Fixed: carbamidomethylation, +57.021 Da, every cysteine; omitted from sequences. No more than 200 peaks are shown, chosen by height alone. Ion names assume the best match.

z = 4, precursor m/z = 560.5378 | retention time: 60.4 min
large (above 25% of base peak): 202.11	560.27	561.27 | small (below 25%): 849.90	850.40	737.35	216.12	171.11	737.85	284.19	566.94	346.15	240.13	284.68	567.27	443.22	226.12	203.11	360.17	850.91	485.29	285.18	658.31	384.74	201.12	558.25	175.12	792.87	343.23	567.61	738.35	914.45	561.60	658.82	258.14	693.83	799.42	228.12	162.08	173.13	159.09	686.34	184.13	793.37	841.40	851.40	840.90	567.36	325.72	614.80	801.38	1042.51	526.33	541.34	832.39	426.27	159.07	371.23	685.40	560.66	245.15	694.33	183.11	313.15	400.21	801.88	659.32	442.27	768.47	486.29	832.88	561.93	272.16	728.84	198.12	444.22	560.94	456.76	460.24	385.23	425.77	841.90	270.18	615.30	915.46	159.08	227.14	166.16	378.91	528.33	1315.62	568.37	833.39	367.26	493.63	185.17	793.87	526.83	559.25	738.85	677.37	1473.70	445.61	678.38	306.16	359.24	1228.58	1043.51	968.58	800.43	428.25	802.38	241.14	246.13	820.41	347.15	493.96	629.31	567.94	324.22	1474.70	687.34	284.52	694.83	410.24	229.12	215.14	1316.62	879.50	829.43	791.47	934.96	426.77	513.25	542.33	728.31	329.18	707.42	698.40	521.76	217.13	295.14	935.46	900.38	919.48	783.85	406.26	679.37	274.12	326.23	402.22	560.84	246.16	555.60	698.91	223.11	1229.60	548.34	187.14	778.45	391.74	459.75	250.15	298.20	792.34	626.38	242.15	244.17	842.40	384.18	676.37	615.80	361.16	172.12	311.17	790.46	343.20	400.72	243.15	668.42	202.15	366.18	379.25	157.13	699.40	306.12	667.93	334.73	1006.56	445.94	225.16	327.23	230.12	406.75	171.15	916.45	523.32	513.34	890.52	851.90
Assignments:
mz,ion
849.90,y14²⁺
850.40,y14²⁺ isotope
737.35,y12²⁺
171.11,b2
737.85,y12²⁺ isotope
566.94,y14³⁺
240.13,internal-VTG-H2O
567.27,y14³⁺ isotope
443.22,y3
850.91,y14²⁺ 2nd isotope
658.31,y10²⁺
558.25,y4
175.12,y1
792.87,y13-NH3²⁺
343.23,a4
567.61,y14³⁺ 2nd isotope
738.35,y12²⁺ 2nd isotope
914.45,y7
658.82,y10²⁺ isotope
258.14,internal-VTG
693.83,y11²⁺
799.42,y6
159.09,Imm-W
686.34,y5
793.37,y13-NH3²⁺ isotope
841.40,y14-H2O²⁺ isotope
851.40,y14²⁺ 3rd isotope
840.90,y14-H2O²⁺
614.80,y9²⁺
801.38,y13²⁺
1042.51,y8
541.34,b6
371.23,b4
694.33,y11²⁺ isotope
313.15,internal-PQS
400.21,y6²⁺
801.88,y13²⁺ isotope
659.32,y10²⁺ 2nd isotope
272.16,internal-TGL
728.84,y12-NH3²⁺
444.22,y3 isotope
841.90,y14-H2O²⁺ 2nd isotope
270.18,b3
615.30,y9²⁺ isotope
915.46,y7 isotope
1315.62,y10
793.87,y13-NH3²⁺ 2nd isotope
559.25,y4 isotope
738.85,y12²⁺ 3rd isotope
1473.70,y12
306.16,y2
1228.58,y9
1043.51,y8 isotope
800.43,y6 isotope
428.25,b5
802.38,y13²⁺ 2nd isotope
241.14,internal-VTG-H2O isotope
567.94,y14³⁺ 3rd isotope
1474.70,y12 isotope
687.34,y5 isotope
694.83,y11²⁺ 2nd isotope
410.24,b5-H2O
1316.62,y10 isotope
934.96,y16²⁺
513.25,y8-NH3²⁺
521.76,y8²⁺
295.14,internal-PQS-H2O
935.46,y16²⁺ isotope
842.40,y14-H2O²⁺ 3rd isotope
384.18,internal-PQSA
615.80,y9²⁺ 2nd isotope
172.12,b2 isotope
400.72,y6²⁺ isotope
523.32,b6-H2O
513.34,a6
Candidates:
#1 AVVTGLPQSASWQDLKDHMR, 0.99
Calculated monoisotopic mass: 2238.1215 Da; Precursor error: +0.2 ppm; Intensity explained: 36%; Source protein: RRM domain-containing protein (Esi_0053_0089, D8LPT5); Organism: Ectocarpus siliculosus

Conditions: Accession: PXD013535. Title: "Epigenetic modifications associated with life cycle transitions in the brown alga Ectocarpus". The sample under study is from Ectocarpus siliculosus. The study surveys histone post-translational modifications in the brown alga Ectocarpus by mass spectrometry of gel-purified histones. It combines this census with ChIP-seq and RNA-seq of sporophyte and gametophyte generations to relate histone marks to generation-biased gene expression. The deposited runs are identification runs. Conditions of this sample: strain: Ec32; material: histones from isolated nuclei; extract: acid-extracted histones, SDS-PAGE gel band, protease digest. The protease here was trypsin. The peptide ions were fragmented by HCD; the mass spectrometer was Q Exactive HF-X.